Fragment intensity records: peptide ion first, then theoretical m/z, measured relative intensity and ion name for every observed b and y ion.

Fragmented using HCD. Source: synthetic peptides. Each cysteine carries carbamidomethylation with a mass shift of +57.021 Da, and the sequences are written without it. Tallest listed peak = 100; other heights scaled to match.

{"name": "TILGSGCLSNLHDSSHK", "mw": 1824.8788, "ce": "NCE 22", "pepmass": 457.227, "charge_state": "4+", "ions": {"147.1128": [2, "y1"],"215.1390": [21, "b2"],"328.2231": [4, "b3"],"342.1651": [1, "y9+++"],"379.8597": [7, "y10+++"],"412.2065": [2, "y7++"],"433.2033": [13, "y11+++"],"452.2104": [5, "y12+++"],"458.2358": [1, "y4"],"469.2279": [7, "y8++"],"472.2766": [4, "b5"],"481.2211": [4, "y13+++"],"500.2283": [4, "y14+++"],"512.7440": [100, "y9++"],"529.2980": [4, "b6"],"537.9230": [43, "y15+++"],"569.2860": [99, "y10++"],"573.2627": [2, "y5"],"649.3013": [13, "y11++"],"677.8121": [9, "y12++"],"689.3287": [12, "b7"],"710.3217": [5, "y6"],"721.3281": [10, "y13++"],"749.8388": [14, "y14++"]}}

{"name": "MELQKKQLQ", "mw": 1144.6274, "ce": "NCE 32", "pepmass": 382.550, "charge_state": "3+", "ions": {"147.0764": [100, "y1"],"260.1605": [21, "y2"],"261.0904": [32, "b2"],"322.7081": [3, "y5++"],"374.1744": [5, "b3"],"386.7374": [12, "y6++"],"388.2191": [7, "y3"],"443.2794": [32, "y7++"],"502.2330": [3, "b4"],"507.8008": [29, "y8++"],"516.3140": [52, "y4"],"644.4090": [54, "y5"],"772.4676": [18, "y6"]}}

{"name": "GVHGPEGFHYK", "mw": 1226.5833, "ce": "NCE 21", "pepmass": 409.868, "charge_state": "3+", "ions": {"147.1128": [29, "y1"],"157.0972": [16, "b2"],"224.1212": [12, "y3++"],"294.1561": [30, "b3"],"310.1761": [18, "y2"],"326.1661": [32, "y5++"],"447.2350": [19, "y3"],"459.7145": [14, "b9++"],"467.7245": [74, "y8++"],"536.2540": [100, "y9++"],"634.2944": [16, "b7"],"651.3250": [28, "y5"]}}

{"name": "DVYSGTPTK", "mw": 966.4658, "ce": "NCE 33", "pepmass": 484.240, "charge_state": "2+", "ions": {"147.1128": [65, "y1"],"215.1026": [27, "b2"],"248.1605": [9, "y2"],"345.2133": [82, "y3"],"377.1925": [3, "y7++"],"446.2609": [5, "y4"],"503.2824": [20, "y5"],"590.3144": [69, "y6"],"753.3777": [100, "y7"]}}

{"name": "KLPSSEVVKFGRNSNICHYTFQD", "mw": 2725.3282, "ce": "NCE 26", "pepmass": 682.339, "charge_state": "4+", "ions": {"134.0448": [11, "y1"],"242.1863": [22, "b2"],"262.1034": [18, "y2"],"409.1718": [6, "y3"],"510.2195": [2, "y4"],"629.6249": [2, "y15+++"],"642.3457": [16, "b6"],"673.2828": [2, "y5"],"685.3582": [5, "b18+++"],"739.7126": [3, "b19+++"],"741.4141": [4, "b7"],"773.3952": [13, "b20+++"],"796.7061": [2, "y20+++"],"806.3521": [2, "y13++"],"822.4180": [13, "b21+++"],"829.0570": [100, "y21+++"],"840.4825": [3, "b8"],"865.1042": [6, "b22+++"],"866.7517": [16, "y22+++"],"879.8863": [4, "y14++"],"943.9338": [4, "y15++"],"993.4680": [2, "y16++"]}}

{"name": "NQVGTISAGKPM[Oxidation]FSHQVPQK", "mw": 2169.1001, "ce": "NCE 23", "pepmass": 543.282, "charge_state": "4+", "ions": {"147.1128": [1, "y1"],"243.1088": [51, "b2"],"342.1772": [15, "b3"],"372.2242": [5, "y3"],"490.9222": [3, "y13+++"],"500.2463": [3, "b5"],"519.9329": [22, "y14+++"],"527.2880": [2, "b11++"],"557.6276": [16, "y15+++"],"591.3102": [11, "y16+++"],"607.8030": [7, "y10++"],"610.3173": [100, "y17+++"],"643.3401": [99, "y18+++"],"700.3612": [13, "y12++"],"700.3624": [13, "b7"],"735.8798": [13, "y13++"],"779.3958": [33, "y14++"],"835.9378": [5, "y15++"],"886.4616": [1, "y16++"],"914.9724": [2, "y17++"],"970.5105": [4, "y8"]}}

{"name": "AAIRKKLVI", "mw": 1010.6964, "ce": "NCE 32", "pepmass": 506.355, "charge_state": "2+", "ions": {"132.1019": [8, "y1"],"143.0815": [5, "b2"],"231.1703": [15, "y2"],"334.7319": [12, "b6++"],"391.2740": [24, "b7++"],"412.2667": [5, "b4"],"435.3184": [2, "y7++"],"440.8082": [100, "b8++"],"470.8369": [2, "y8++"],"540.3616": [5, "b5"],"668.4566": [22, "b6"],"756.5454": [2, "y6"],"781.5406": [24, "b7"],"869.6295": [3, "y7"]}}

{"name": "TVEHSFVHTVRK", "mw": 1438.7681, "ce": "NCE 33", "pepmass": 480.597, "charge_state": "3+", "ions": {"147.1128": [45, "y1"],"201.1234": [58, "b2"],"320.6981": [23, "y5++"],"402.2823": [11, "y3"],"487.2825": [39, "y8++"],"503.3300": [63, "y4"],"555.8120": [53, "y9++"],"620.3333": [100, "y10++"],"640.3889": [53, "y5"],"669.8675": [10, "y11++"],"701.3253": [14, "b6"],"739.4573": [18, "y6"],"800.3937": [14, "b7"],"886.5258": [17, "y7"],"973.5578": [30, "y8"]}}

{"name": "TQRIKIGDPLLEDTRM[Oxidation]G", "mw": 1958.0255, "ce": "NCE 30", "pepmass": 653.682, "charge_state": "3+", "ions": {"223.0747": [2, "y2"],"230.1135": [7, "b2"],"370.7425": [10, "b6++"],"379.1758": [2, "y3"],"386.2146": [8, "b3"],"399.2532": [5, "b7++"],"419.1922": [3, "y7++"],"456.7667": [100, "b8++"],"480.2235": [39, "y4"],"499.2987": [12, "b4"],"505.2931": [15, "b9++"],"524.2606": [40, "y9++"],"561.8351": [50, "b10++"],"595.2504": [20, "y5"],"618.3771": [21, "b11++"],"627.3937": [14, "b5"],"682.8984": [3, "b12++"],"724.2930": [55, "y6"],"740.4119": [18, "b13++"],"797.4992": [7, "b7"],"837.3771": [60, "y7"],"865.4669": [2, "y15++"],"912.5261": [56, "b8"],"950.4612": [11, "y8"],"1047.5139": [30, "y9"],"1122.6630": [3, "b10"],"1219.5624": [2, "y11"]}}

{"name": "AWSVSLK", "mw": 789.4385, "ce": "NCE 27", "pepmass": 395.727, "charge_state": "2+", "ions": {"147.1128": [8, "y1"],"258.1237": [24, "b2"],"260.1969": [6, "y2"],"345.1557": [1, "b3"],"347.2289": [18, "y3"],"360.2080": [2, "y6++"],"446.2973": [7, "y4"],"533.3293": [100, "y5"],"719.4086": [11, "y6"]}}

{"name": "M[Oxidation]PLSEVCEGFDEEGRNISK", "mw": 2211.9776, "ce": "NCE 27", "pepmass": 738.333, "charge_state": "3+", "ions": {"147.1128": [16, "y1"],"234.1448": [8, "y2"],"245.0954": [19, "b2"],"358.1795": [26, "b3"],"445.2115": [4, "b4"],"466.7434": [7, "y8++"],"524.2569": [6, "y9++"],"626.3018": [14, "y11++"],"673.3225": [6, "b6"],"674.3944": [10, "y6"],"770.8384": [36, "y13++"],"820.3727": [41, "y14++"],"884.8940": [30, "y15++"],"928.4100": [100, "y16++"],"932.4796": [9, "y8"],"984.9520": [32, "y17++"],"990.4273": [9, "b17++"],"1033.4784": [26, "y18++"],"1047.5065": [14, "y9"],"1251.5964": [13, "y11"]}}